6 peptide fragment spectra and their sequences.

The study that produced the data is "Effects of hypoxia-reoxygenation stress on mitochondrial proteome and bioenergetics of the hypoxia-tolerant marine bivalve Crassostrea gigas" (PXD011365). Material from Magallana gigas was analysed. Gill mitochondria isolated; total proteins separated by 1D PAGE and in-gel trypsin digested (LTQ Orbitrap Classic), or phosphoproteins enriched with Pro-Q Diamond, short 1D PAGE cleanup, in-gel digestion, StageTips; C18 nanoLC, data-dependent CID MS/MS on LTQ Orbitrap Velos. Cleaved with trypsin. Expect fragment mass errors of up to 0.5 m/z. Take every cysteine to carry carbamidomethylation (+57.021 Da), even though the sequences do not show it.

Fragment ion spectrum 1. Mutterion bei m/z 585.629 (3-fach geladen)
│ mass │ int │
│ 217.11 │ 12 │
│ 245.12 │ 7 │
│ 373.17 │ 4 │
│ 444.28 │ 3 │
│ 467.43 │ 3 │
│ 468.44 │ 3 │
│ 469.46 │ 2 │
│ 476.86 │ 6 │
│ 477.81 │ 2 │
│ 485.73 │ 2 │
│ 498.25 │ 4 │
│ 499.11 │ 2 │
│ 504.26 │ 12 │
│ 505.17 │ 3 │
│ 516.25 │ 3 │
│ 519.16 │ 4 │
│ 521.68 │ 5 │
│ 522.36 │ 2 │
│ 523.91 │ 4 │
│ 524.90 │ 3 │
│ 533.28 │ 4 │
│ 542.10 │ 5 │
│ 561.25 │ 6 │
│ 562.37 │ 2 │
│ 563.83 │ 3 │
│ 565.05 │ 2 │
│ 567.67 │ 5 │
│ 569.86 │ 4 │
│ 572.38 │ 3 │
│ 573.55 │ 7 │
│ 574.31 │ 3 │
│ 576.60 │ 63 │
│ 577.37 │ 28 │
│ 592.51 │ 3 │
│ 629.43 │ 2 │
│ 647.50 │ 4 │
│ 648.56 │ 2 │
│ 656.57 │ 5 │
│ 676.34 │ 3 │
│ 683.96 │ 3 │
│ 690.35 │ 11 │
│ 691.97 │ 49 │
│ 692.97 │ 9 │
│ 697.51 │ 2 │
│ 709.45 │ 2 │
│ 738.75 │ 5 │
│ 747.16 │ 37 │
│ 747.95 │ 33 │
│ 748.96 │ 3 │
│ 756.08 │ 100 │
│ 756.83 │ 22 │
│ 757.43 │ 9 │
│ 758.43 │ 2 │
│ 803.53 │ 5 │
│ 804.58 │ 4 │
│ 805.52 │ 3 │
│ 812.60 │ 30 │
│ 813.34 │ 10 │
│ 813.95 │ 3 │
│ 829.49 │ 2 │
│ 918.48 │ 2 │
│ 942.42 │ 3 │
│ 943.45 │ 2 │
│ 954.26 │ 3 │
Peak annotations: y5 (561.25), y6 +E (690.35), y8 +DL (918.48), y9(2+) +Q (523.91), y10(2+) +H (592.51), y12(2+) +AQ (691.97), y13(2+) +Q (756.08), y13(3+) (504.26), y14(2+) +L (812.60), b2 +ML (245.12), b3 +Q (373.17), b4 +A (444.28), b5 +Q (572.38), b6 +H (709.45), b8(2+) +QD (476.86), b9(2+) +L (533.28), a2 (217.11), y5+i (562.37)
Potential peptides:
  MLQAQHQDLEAELTK | near certain, 99%

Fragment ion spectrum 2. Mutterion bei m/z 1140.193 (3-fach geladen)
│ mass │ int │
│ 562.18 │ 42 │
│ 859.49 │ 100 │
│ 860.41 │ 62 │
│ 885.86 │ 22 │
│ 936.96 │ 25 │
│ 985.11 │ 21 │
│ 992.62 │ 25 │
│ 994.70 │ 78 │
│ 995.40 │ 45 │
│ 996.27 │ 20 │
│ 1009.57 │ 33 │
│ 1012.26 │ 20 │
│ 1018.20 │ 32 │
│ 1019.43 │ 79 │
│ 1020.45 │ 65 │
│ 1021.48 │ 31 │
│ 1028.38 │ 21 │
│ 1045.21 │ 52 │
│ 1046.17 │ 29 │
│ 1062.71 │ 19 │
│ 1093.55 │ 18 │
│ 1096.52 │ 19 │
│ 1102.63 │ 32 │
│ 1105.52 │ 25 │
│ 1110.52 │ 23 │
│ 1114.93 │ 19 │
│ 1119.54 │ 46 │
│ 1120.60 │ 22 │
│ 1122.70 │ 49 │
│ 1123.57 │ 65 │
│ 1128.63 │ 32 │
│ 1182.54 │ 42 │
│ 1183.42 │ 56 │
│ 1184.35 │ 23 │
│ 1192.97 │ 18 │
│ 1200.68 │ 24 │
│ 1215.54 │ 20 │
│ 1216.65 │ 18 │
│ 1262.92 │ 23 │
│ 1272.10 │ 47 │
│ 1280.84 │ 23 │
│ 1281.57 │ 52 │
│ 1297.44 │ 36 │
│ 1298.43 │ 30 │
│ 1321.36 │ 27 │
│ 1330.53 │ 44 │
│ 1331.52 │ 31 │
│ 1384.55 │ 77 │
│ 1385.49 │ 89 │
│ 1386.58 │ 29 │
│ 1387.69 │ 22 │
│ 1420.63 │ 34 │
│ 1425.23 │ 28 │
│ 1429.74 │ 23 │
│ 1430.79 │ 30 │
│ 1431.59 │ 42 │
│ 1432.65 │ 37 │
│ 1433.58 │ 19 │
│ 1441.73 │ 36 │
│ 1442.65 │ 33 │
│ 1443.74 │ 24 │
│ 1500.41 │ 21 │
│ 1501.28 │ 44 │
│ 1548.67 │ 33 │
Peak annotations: y6 (562.18), y9 +PTV (859.49), y10 +C (1019.43), y11 +Y (1182.54), y12 +D (1297.44), y13 +S (1384.55), y18(2+) (994.70), y19(2+) +T (1045.21), y20(2+) +D (1102.63), b11 (1215.54), b12 +D (1330.53), b13 +T (1431.59), b16(2+) +PIE (885.86), b18(2+) +TY (1018.20), b21(2+) +SDY (1200.68), b27(2+) (1500.41), y20-H2O(2+) (1093.55), b22(2+) or y23(2+) (1280.84), y9+i (860.41), y10+i (1020.45), b11+i (1216.65), y12+i (1298.43), b12+i (1331.52), b13+i (1432.65)
Potential peptides:
  AKNWASSLDELDTPIETYSDYCPTVAAGTDK | very likely, 90%

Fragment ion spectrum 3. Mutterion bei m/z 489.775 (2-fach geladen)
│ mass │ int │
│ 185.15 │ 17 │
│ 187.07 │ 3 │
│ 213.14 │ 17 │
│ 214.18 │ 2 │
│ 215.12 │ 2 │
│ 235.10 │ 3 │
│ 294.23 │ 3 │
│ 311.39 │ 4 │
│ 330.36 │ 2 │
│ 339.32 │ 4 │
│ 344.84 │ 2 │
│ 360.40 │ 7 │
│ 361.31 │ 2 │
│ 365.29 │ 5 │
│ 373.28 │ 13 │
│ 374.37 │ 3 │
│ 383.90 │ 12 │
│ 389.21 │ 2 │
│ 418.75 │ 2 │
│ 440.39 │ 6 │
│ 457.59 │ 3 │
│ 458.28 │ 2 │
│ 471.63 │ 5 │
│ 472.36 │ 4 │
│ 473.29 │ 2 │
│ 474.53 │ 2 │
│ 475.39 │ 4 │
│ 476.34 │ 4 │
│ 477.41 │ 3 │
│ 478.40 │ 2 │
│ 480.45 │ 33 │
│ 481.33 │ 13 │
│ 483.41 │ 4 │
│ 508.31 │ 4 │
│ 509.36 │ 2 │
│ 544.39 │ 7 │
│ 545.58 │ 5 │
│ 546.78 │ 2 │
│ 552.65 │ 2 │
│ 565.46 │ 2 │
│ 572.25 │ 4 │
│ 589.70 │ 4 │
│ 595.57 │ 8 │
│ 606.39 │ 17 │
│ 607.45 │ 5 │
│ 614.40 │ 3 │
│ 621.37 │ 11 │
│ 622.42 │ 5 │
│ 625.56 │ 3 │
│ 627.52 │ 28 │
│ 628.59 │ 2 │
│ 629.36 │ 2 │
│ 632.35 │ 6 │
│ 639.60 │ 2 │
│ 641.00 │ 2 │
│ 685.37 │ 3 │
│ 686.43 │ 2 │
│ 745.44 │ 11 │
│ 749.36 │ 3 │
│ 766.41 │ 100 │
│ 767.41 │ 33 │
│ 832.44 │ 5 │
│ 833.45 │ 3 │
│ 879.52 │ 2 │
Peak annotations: y2 +FK (294.23), y3 +A (365.29), y5 +LQ (606.39), y6 +C (766.41), y6(2+) (383.90), y7 +I (879.52), b2 +VI (213.14), b3 +C (373.28), b5 +LQ (614.40), b6 +A (685.37), b7 +F (832.44), y4-NH3 (476.34), y6-NH3 (749.36), a2 (185.15), a4 (458.28), prec-H2O(2+) (480.45), b3+i (374.37), y5+i (607.45), y6+i (767.41), b7+i (833.45)
Potential peptides:
  VICLQAFK | near certain, 99%

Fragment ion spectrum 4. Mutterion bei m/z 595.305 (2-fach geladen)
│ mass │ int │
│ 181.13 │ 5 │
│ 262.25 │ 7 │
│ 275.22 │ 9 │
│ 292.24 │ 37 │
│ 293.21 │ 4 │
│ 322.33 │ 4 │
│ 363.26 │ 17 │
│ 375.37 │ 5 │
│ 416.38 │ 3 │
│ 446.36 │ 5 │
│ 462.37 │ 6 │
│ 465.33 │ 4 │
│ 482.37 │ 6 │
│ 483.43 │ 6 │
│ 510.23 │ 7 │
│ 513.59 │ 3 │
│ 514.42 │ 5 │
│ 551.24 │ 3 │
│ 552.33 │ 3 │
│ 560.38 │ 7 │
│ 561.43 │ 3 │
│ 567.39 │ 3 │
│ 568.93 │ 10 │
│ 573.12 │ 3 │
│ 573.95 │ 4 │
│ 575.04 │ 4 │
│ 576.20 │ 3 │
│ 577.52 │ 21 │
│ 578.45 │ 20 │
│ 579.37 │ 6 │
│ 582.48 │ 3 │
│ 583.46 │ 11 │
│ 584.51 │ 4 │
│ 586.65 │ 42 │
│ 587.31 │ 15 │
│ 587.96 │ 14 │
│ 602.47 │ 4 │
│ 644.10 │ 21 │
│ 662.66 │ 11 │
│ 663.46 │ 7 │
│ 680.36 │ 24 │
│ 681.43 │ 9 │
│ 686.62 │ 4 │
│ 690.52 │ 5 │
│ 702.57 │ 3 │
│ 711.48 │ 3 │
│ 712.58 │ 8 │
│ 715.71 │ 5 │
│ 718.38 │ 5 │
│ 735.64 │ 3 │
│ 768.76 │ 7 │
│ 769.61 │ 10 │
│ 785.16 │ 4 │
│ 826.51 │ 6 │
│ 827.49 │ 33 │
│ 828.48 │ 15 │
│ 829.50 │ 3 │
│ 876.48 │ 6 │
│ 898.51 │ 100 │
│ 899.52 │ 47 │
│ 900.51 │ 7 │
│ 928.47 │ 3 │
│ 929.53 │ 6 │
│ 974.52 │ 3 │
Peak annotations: y2 +SR (262.25), y3 +L (375.37), y4 +A (446.36), y6 +SF (680.36), y7 +F (827.49), y8 +A (898.51), b2 +YQ (292.24), b3 +A (363.26), b4 +F (510.23), b8 (928.47), b2-NH3 (275.22), a4 (482.37), prec-H2O(2+) (586.65), y6+i (681.43), y7+i (828.48), y8+i (899.52)
Potential peptides:
  YQAFSFALSR | near certain, 99%

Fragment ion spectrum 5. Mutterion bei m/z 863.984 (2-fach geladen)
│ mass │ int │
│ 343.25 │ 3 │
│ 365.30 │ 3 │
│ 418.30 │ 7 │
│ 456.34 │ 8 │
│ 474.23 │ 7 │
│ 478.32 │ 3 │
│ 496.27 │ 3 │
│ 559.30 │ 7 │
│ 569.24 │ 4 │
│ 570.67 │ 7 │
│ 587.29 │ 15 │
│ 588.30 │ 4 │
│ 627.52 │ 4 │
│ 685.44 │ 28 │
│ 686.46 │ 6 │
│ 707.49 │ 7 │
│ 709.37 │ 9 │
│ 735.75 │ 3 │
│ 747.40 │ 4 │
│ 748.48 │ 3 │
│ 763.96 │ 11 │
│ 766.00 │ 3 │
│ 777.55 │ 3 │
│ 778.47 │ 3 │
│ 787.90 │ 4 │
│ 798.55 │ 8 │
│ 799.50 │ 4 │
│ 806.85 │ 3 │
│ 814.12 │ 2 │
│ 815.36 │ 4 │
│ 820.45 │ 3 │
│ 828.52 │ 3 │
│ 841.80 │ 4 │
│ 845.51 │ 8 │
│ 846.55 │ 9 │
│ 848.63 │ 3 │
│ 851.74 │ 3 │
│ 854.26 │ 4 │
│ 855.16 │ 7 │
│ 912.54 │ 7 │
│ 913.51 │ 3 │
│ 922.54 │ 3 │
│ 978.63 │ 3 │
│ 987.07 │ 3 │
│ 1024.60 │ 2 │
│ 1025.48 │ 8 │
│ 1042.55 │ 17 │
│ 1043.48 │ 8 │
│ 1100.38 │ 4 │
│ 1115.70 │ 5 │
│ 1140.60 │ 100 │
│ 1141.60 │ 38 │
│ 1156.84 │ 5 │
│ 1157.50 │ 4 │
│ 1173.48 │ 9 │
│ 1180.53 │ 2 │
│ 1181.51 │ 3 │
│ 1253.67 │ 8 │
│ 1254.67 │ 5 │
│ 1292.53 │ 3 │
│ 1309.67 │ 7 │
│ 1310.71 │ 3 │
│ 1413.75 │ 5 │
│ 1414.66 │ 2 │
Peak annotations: y4 (418.30), y7 +PGI (685.44), y8 +L (798.55), y9 +N (912.54), y11 +PM (1140.60), y12 +L (1253.67), y13 +C (1413.75), y13(2+) (707.49), y14(2+) +I (763.96), y15(2+) +L (820.45), b4 (474.23), b5 +L (587.29), b7 +PM (815.36), b9 +NL (1042.55), b12 +PGI (1309.67), b5-H2O (569.24), b9-H2O (1024.60), a5 (559.30), y7+i (686.46), y8+i (799.50), y9+i (913.51), b9+i (1043.48), y11+i (1141.60), y12+i (1254.67), b12+i (1310.71), y13+i (1414.66)
Potential peptides:
  SLICLPMNLPGITVAK | near certain, 99%

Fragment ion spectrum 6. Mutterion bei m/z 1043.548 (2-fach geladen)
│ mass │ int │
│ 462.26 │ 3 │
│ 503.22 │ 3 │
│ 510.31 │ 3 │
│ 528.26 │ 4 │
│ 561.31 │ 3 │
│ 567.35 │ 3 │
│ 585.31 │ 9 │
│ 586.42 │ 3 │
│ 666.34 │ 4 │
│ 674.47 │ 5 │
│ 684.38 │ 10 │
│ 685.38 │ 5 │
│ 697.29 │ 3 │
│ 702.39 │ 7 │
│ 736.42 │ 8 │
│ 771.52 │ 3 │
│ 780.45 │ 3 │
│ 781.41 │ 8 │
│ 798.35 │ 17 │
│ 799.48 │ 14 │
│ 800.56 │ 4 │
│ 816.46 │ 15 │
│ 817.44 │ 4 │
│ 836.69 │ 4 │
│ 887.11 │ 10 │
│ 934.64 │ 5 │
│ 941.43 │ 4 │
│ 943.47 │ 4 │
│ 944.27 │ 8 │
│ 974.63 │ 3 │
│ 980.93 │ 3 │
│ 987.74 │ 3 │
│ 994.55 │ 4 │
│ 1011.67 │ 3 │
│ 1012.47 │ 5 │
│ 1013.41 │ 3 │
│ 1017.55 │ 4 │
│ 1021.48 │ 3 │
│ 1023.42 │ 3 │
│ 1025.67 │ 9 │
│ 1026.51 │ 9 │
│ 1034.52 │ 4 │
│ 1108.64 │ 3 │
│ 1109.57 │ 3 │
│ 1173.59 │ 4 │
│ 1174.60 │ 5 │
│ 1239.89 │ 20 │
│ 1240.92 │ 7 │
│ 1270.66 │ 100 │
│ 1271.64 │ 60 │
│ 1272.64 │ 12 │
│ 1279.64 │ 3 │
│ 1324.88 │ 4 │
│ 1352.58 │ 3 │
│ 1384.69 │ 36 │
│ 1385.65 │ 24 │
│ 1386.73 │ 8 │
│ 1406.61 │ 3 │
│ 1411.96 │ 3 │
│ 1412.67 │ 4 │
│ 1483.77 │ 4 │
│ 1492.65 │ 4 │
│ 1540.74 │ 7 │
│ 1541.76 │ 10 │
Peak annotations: y4 (462.26), y5 +V (561.31), y10 (1173.59), y11 +P (1270.66), y12 +N (1384.69), y13 +V (1483.77), y14 +G (1540.74), y16(2+) +TM (887.11), y17(2+) +L (943.47), b7 (702.39), b8 +N (816.46), b13 (1412.67), b5-H2O (528.26), b6-H2O (585.31), b7-H2O (684.38), b8-H2O (798.35), prec-H2O(2+) (1034.52), b6-H2O+i (586.42), b8+i (817.44), y11+i (1271.64), y12+i (1385.65)
Potential peptides:
  SILTMGVNPPESWLVESVK | near certain, 99%